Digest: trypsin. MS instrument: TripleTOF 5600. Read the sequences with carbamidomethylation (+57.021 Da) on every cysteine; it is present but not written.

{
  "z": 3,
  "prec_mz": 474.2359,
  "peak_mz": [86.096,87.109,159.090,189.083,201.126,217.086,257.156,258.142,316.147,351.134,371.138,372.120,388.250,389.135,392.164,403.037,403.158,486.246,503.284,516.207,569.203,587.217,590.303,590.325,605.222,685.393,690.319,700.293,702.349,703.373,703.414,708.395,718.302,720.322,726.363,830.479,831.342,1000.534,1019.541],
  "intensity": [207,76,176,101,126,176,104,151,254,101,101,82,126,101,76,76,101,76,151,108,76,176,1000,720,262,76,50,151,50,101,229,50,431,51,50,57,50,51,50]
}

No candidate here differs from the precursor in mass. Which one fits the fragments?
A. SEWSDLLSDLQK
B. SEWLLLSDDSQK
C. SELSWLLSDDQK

A fits best. Per candidate, the matched b and y ions number 6 for A, 1 for B and 0 for C.

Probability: 99%
Annotated peaks: {"86.096": "immonium L/I", "159.090": "immonium W", "258.142": "y2-NH3", "388.250": "y3", "403.158": "b3", "503.284": "y4", "587.217": "b5-H2O", "590.325": "y5", "605.222": "b5", "685.393": "y6-H2O", "700.293": "b6-H2O", "718.302": "b6", "1000.534": "y9-H2O"}